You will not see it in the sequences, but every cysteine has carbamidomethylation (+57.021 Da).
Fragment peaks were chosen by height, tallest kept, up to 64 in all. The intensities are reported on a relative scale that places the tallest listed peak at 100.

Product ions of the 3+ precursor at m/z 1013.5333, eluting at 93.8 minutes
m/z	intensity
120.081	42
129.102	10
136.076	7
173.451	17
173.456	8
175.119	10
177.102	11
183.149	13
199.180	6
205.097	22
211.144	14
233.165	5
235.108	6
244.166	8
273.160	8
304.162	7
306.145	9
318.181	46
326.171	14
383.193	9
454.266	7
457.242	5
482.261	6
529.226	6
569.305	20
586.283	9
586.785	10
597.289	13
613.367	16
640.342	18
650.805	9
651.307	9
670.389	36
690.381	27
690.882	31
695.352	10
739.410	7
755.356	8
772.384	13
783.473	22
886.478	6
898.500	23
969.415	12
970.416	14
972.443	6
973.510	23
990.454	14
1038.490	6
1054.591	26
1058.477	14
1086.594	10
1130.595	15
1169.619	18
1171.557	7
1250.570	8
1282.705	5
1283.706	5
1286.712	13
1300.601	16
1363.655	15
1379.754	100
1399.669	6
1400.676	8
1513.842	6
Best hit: IANSATDVGDNIEVFIPLDGVDLGPIVER, probability 99%
Mods: none; Chemical formula: C134H216N34O46; Precursor mass error: +5.7 ppm; Cleavages seen: 16 of 28; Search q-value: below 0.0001; From protein: Valine--tRNA ligase (valS, A0AA86AMH1); Precursor neutral mass: 3037.578 Da; Residues the ladder does not order: I1-A5, T6-V8, G9-N11, F15-I16, G20-V21, P25-V27
Assigned peaks: 120.081 imm(F) | 175.119 y1 | 183.149 int. IP-CO | 211.144 int. IP | 304.162 y2 | 326.171 int. PLD | 383.193 int. PLDG | 457.242 b5 | 482.261 int. PLDGV | 597.289 int. PLDGVD | 613.367 y5 | 670.389 y6 | 690.381 y13^2 | 690.882 y13^2 isotope | 755.356 b8-NH3 | 772.384 b8 | 783.473 y7 | 898.500 y8 | 1054.591 y10 | 1058.477 b11 | 1169.619 y11 | 1171.557 b12 | 1282.705 y12 | 1283.706 y12 isotope | 1300.601 b13 | 1379.754 y13 | 1399.669 b14 | 1400.676 b14 isotope

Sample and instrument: Species in the dataset: Sulfurospirillum multivorans and Sulfurospirillum cavolei NBRC 109482. Sample details: material: cells; extract: crude extract, short SDS gel cleanup. Digestion protease: trypsin. Acquisition: HCD on Orbitrap Fusion.